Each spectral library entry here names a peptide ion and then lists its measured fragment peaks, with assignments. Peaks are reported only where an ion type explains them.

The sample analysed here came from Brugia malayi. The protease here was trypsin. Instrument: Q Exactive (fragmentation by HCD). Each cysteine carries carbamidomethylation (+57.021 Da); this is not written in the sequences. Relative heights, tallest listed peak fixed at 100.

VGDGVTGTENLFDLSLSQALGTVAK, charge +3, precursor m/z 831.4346
120.081 = 100 "Imm-F", 129.102 = 27 "a2", 130.086 = 11 "y1-NH3", 147.112 = 30 "y1", 157.097 = 8 "b2", 159.076 = 12 "int. TG", 200.139 = 13 "y2-H2O", 201.123 = 32 "y2-NH3",
216.098 = 15 "int. SQ", 218.149 = 30 "y2", 240.134 = 15 "int. GVT-H2O", 258.146 = 7 "int. GVT", 263.102 = 14 "int. FD", 287.135 = 7 "int. SQA", 317.218 = 27 "y3", 329.145 = 28 "b4",
376.186 = 9 "int. LFD", 400.218 = 13 "a5", 418.265 = 11 "y4", 428.211 = 12 "b5", 475.285 = 54 "y5", 588.368 = 29 "y6", 659.407 = 40 "y7", 687.334 = 9 "b8",
787.464 = 10 "y8", 874.496 = 70 "y9", 987.584 = 13 "y10", 1043.493 = 31 "b11", 1074.607 = 25 "y11", 1305.586 = 14 "b13"
Confidence: confident, 99%

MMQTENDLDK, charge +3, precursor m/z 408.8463
101.071 = 46 "Imm-Q", 102.055 = 72 "Imm-E", 104.053 = 87 "Imm-M", 129.102 = 81 "y1-H2O", 130.086 = 68 "y1-NH3", 147.112 = 77 "y1", 235.093 = 56 "a2", 244.129 = 14 "y2-H2O",
245.113 = 14 "y2-NH3", 262.139 = 100 "y2", 263.088 = 25 "b2", 375.222 = 36 "y3", 391.142 = 15 "b3", 474.184 = 17 "b4-H2O", 490.249 = 30 "y4", 492.193 = 13 "b4",
587.266 = 20 "y5-NH3", 604.292 = 45 "y5"
Confidence: confident, 99%

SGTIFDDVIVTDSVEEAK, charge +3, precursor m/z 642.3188
102.055 = 11 "Imm-E", 120.080 = 100 "Imm-F", 129.102 = 50 "y1-H2O", 130.086 = 24 "y1-NH3", 145.060 = 12 "b2", 147.112 = 36 "y1", 159.112 = 22 "int. SV-CO", 185.164 = 22 "int. VI-CO",
187.107 = 23 "int. SV", 187.143 = 14 "int. TI-CO", 197.128 = 14 "int. TI-H2O", 201.122 = 36 "y2-NH3", 213.159 = 13 "int. VI", 215.138 = 17 "int. TI", 217.081 = 29 "int. TD", 218.149 = 36 "y2",
228.097 = 37 "b3-H2O", 229.118 = 14 "int. VE", 235.107 = 12 "int. FD-CO", 241.081 = 12 "int. EE-H2O", 246.107 = 26 "b3", 259.091 = 11 "int. EE", 263.101 = 16 "int. FD", 286.102 = 27 "int. TDS-H2O",
304.113 = 14 "int. TDS", 329.180 = 31 "y3-H2O", 330.127 = 17 "int. DDV", 341.180 = 24 "b4-H2O", 347.190 = 10 "y3", 378.128 = 35 "int. FDD", 458.223 = 11 "y4-H2O", 476.234 = 22 "y4",
477.196 = 11 "int. FDDV", 662.332 = 30 "y6", 718.298 = 11 "b7-H2O", 777.359 = 42 "y7", 817.370 = 35 "b8-H2O", 835.381 = 16 "b8", 878.406 = 70 "y8", 930.454 = 17 "b9-H2O",
948.455 = 12 "b9", 977.476 = 49 "y9"
Confidence: confident, 99%

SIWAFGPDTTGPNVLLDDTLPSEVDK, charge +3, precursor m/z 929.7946
102.055 = 10 "Imm-E", 120.081 = 37 "Imm-F", 127.086 = 10 "int. GP-CO", 129.102 = 18 "y1-H2O", 130.086 = 12 "y1-NH3", 147.112 = 21 "y1", 155.081 = 12 "int. GP", 157.097 = 9 "int. PS-CO",
159.091 = 100 "Imm-W", 167.081 = 30 "int. PS-H2O", 173.128 = 37 "a2", 183.112 = 9 "b2-H2O", 185.092 = 22 "int. PS", 201.123 = 26 "b2", 212.102 = 19 "int. PN", 213.086 = 17 "int. PD",
217.081 = 15 "int. DT", 229.118 = 10 "int. LD", 258.123 = 14 "int. WA", 262.139 = 20 "y2", 270.108 = 13 "int. GPD", 296.123 = 27 "int. PDT-H2O", 311.171 = 8 "int. PNV", 314.133 = 24 "int. PDT",
361.207 = 11 "y3", 387.201 = 24 "b3", 413.200 = 8 "int. PSEV", 458.238 = 31 "b4", 528.228 = 13 "int. PSEVD", 605.305 = 9 "b5", 674.333 = 75 "y6", 787.417 = 13 "y7",
888.466 = 9 "y8", 1003.491 = 10 "y9", 1118.518 = 23 "y10", 1231.600 = 14 "y11"
Confidence: confident, 99%